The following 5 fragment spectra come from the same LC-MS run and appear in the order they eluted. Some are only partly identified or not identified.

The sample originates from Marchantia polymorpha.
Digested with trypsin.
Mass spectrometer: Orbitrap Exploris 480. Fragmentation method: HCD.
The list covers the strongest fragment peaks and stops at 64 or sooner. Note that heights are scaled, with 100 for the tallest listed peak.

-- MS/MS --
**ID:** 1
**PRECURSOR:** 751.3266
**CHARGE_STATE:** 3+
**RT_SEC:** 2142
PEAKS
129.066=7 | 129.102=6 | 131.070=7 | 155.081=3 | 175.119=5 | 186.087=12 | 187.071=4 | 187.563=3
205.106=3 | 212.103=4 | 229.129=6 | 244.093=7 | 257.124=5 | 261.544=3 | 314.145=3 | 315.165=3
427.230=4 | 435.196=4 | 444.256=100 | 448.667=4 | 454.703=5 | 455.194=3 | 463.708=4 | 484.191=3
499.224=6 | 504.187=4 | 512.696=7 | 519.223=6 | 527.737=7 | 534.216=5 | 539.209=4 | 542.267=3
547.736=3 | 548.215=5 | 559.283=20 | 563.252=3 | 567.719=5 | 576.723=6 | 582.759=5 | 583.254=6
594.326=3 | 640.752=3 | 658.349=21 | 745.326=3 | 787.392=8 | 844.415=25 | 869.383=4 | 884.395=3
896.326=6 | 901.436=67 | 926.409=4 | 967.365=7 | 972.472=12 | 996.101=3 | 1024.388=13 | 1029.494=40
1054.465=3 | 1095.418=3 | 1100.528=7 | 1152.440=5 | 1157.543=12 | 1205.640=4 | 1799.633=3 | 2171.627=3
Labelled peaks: 444.256 y4+ | 901.436 y9+ | 1029.494 y11+ | 844.415 y8+ | 658.349 y6+ | 559.283 y5+ | 1024.388 b12+ | 972.472 y10+ | 186.087 internal GGA | 1157.543 y13+ | 787.392 y7+ | 129.066 internal GA | 512.696 b12++ | 244.093 internal GGE | 967.365 b11+ | 1100.528 y12+ | 527.737 b14-H3PO4++ | 896.326 b10+ | 499.224 b13-H3PO4++ | 229.129 y2-NH3+ | 576.723 b14++ | 1152.440 b14+ | 567.719 b14-H2O++ | 175.119 y1+ | 257.124 b5-H3PO4++ | 548.215 b13++ | 463.708 b12-H3PO4++ | 427.230 y4-NH3+ | 435.196 b11-H3PO4++ | 187.071 internal GE | 504.187 b12-NH3++ | 539.209 b13-H2O++ | 926.409 b12-H3PO4+ | 448.667 b10++ | 869.383 b11-H3PO4+ | 745.326 precursor-H2O+++ | 314.145 b7-H3PO4++ | 563.252 b15-H3PO4++ | 640.752 b16++ | 1095.418 b13+ | 1054.465 b14-H3PO4+
Proposed sequence: KNSS(+79.97)NGGGGGAGAGAGAGGEVDPTAR - uncertain or KNS(+79.97)SNGGGGGAGAGAGAGGEVDPTAR - uncertain
Positional isomers that this scan does not fully resolve.
Protein match: Mechanosensitive ion channel MscS domain-containing protein (AXG93_1774s1370, A0A176W1U8)

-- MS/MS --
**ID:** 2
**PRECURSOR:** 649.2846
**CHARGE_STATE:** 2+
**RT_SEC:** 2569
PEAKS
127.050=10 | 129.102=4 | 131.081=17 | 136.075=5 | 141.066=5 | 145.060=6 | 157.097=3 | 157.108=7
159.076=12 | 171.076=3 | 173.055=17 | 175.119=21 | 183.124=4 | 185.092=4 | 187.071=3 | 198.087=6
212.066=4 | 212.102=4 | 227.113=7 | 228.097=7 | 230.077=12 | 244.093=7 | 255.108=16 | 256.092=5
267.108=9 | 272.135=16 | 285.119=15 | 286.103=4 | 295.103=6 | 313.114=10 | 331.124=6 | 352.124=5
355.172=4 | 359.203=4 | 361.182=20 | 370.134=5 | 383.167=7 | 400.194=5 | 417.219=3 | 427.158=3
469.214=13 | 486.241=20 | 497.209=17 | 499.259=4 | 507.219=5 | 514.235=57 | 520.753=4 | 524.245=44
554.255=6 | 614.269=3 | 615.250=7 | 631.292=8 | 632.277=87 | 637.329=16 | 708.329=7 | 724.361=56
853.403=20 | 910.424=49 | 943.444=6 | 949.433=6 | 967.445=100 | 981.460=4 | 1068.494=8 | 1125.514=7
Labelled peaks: 967.445 y9+ | 724.361 y6+ | 910.424 y8+ | 524.245 y4+ | 175.119 y1+ | 361.182 y3+ | 853.403 y7+ | 173.055 b2+ | 131.081 internal GT-CO | 637.329 y5+ | 230.077 b3+ | 159.076 internal GT | 313.114 b4-H2O+ | 1068.494 y10+ | 157.108 y1-H2O+ | 1125.514 y11+ | 244.093 internal GGE | 331.124 b4+ | 554.255 y11-H2O++ | 145.060 a2+ | 949.433 y9-H2O+ | 370.134 b5-H2O+ | 507.219 y4-NH3+ | 136.075 Imm-Y | 141.066 internal GT-H2O | 212.066 b3-H2O+ | 187.071 internal GE | 427.158 b6-H2O+
Proposed sequence: GN(+0.98)GTGGESIYGER - secure
Molecular formula: C52H80N16O23
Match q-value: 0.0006
Protein match: Peptidyl-prolyl cis-trans isomerase (AXG93_3932s1030, A0A176VHH1)

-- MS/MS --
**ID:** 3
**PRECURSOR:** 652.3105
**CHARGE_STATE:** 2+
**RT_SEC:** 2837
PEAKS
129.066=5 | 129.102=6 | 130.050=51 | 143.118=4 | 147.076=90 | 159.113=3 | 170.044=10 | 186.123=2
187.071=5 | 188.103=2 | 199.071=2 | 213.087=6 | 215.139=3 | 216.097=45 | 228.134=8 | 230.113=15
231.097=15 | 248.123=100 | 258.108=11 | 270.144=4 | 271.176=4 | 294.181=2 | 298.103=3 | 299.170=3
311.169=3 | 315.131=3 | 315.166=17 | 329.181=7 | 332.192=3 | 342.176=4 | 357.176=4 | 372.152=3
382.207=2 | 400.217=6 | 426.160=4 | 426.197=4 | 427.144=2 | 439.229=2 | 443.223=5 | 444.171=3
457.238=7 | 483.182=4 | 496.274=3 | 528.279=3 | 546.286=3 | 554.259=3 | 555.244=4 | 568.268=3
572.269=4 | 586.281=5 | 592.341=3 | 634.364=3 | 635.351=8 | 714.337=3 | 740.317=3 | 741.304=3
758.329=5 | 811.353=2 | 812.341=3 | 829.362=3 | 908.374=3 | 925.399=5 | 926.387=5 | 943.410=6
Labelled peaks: 248.123 y2+ | 147.076 y1+ | 130.050 y1-NH3+ | 216.097 b2+ | 315.166 b3+ | 230.113 y2-H2O+ | 231.097 y2-NH3+ | 258.108 internal QE | 228.134 internal VQ | 329.181 internal GGIT | 457.238 y5-H2O+ | 400.217 y4-H2O+ | 943.410 b10+ | 926.387 b10-NH3+ | 187.071 internal EG | 443.223 b4+ | 925.399 b10-H2O+ | 129.066 y1-H2O+ | 758.329 b7+ | 555.244 b5-NH3+ | 572.269 b5+ | 357.176 internal VQE | 342.176 internal NVQ | 426.197 b4-NH3+ | 444.171 internal QEGE | 315.131 internal QEG | 741.304 b7-NH3+ | 215.139 internal IT | 299.170 internal AGGI | 812.341 b8-NH3+ | 829.362 b8+ | 740.317 b7-H2O+ | 528.279 y6-H2O+ | 546.286 y6+ | 554.259 b5-H2O+ | 714.337 y8-H2O+ | 811.353 b8-H2O+ | 188.103 a2+ | 199.071 b2-NH3+
Proposed sequence: TNVQEGEAGGITQ - secure
Molecular formula: C52H86N16O23
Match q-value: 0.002
Peptide ends: one end was not made by the enzyme

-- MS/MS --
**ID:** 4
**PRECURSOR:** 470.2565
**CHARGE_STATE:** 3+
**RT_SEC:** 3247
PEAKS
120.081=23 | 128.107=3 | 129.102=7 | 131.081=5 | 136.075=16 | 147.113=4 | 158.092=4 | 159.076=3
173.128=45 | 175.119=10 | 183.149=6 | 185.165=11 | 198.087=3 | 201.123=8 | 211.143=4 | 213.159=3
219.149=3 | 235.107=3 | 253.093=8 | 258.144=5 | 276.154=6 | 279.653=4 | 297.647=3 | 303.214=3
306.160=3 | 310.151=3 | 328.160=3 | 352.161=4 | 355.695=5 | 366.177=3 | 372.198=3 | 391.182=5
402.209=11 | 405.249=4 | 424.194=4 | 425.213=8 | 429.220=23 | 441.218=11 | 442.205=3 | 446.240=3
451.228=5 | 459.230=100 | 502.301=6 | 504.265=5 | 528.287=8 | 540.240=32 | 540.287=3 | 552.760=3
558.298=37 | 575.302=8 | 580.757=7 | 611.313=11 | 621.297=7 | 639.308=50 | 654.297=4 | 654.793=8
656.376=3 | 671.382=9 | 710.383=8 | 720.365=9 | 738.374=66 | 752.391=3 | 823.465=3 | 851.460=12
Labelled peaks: 459.230 y5+ | 738.374 b7+ | 639.308 b6+ | 173.128 internal SI-CO | 558.298 y6+ | 540.240 b5+ | 851.460 b8+ | 185.165 internal VL-CO | 402.209 y4+ | 441.218 y5-H2O+ | 611.313 a6+ | 175.119 y1+ | 720.365 b7-H2O+ | 671.382 y7+ | 201.123 internal SI | 710.383 a7+ | 253.093 internal HD | 425.213 b4+ | 621.297 b6-H2O+ | 451.228 internal HDVV | 352.161 internal HDV | 279.653 y6++ | 158.092 y1-NH3+ | 823.465 a8+ | 213.159 internal VL | 540.287 y6-H2O+ | 366.177 internal IHD | 442.205 y5-NH3+ | 328.160 y3-NH3+
Proposed sequence: SSIHDVVLVGGST(-18.01)R - uncertain or SSIHDVVLVGGS(-18.01)TR - uncertain
Positional isomers that this scan does not fully resolve.

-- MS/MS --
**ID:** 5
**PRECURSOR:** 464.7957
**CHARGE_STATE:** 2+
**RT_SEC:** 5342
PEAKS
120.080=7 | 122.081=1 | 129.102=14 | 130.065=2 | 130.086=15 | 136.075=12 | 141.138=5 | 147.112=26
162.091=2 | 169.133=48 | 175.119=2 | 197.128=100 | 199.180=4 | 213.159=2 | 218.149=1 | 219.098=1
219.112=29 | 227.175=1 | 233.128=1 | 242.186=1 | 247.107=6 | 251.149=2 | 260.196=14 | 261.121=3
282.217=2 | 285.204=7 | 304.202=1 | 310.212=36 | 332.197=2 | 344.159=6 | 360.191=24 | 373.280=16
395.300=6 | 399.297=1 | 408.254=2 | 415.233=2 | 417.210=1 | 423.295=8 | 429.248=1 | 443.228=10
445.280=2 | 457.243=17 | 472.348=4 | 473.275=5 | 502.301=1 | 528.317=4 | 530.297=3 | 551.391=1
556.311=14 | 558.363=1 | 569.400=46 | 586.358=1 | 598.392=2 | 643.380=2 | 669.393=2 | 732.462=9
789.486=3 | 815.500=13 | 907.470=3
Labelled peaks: 197.128 b2+ | 169.133 a2+ | 569.400 y5+ | 310.212 internal PVL | 147.112 y1+ | 360.191 b3+ | 457.243 b4+ | 373.280 y3+ | 130.086 y1-NH3+ | 556.311 b5+ | 260.196 y2+ | 129.102 y1-H2O+ | 136.075 Imm-Y | 732.462 y6+ | 423.295 internal PVLI | 285.204 y5++ | 473.275 internal YPVL | 528.317 a5+ | 199.180 internal LI-CO | 472.348 y4+ | 261.121 internal YP | 789.486 y7+ | 332.197 a3+ | 213.159 internal VL | 669.393 b6+ | 242.186 y2-H2O+ | 227.175 internal LI | 417.210 internal GYPV | 429.248 a4+ | 233.128 internal YP-CO
Proposed sequence: (+26.02)-IGYPVLIK - probable
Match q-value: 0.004
Protein match: Methylcrotonoyl-CoA carboxylase subunit alpha, mitochondrial (AXG93_3437s1140, A0A176W0T2)